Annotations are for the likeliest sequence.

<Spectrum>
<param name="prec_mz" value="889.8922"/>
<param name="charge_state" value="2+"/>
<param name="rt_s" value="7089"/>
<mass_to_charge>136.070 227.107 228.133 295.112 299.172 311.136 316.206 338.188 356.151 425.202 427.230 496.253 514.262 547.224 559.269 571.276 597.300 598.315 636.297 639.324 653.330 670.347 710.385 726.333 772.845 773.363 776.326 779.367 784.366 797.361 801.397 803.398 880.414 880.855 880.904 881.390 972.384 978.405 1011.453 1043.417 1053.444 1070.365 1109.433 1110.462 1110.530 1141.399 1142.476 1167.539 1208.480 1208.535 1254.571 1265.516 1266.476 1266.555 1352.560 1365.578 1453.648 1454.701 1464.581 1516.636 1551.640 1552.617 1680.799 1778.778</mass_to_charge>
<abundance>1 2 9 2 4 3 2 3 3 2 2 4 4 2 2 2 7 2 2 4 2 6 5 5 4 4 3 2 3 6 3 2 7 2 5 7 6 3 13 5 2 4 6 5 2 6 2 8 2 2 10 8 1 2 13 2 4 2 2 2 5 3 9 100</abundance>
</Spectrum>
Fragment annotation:
b2+	228.133
b3+	299.172
y2+	338.188
b4+	427.230
y4+	496.253
b5+	514.262
b6+	571.276
y5+	597.300
b7-NH3+	653.330
b7+	670.347
y6+	726.333
y14++	776.326
y7-H2O+	779.367
b8-NH3+	784.366
b8+	801.397
y8-H3PO4+	880.414
precursor-H2O++	880.904
precursor-NH3++	881.390
y8+	978.405
y9-H3PO4+	1011.453
b10+	1053.444
y9+	1109.433
y10-H3PO4+	1110.530
y11-H3PO4+	1167.539
y10+	1208.480
y12-H3PO4+	1254.571
y11+	1265.516
y12+	1352.560
y14-H3PO4+	1453.648
y14+	1551.640
precursor+	1778.778
Best candidate: VQAQSGVMT[Phospho]AETGTYR
P(correct): 98%
PTMs: phosphorylation on T9
Elemental formula: C70H116N21O29PS
Error: -0.4 ppm
Bonds covered: 11 of 15
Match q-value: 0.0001
Precursor neutral mass: 1777.770 Da
Order not shown by the fragments: V1-Q2, T9-A10, G13-T14, Y15-R16

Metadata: Recorded for this sample: organism: Physcomitrella patens. The digest was prepared with trypsin. Mass spectrometer: TripleTOF 5600.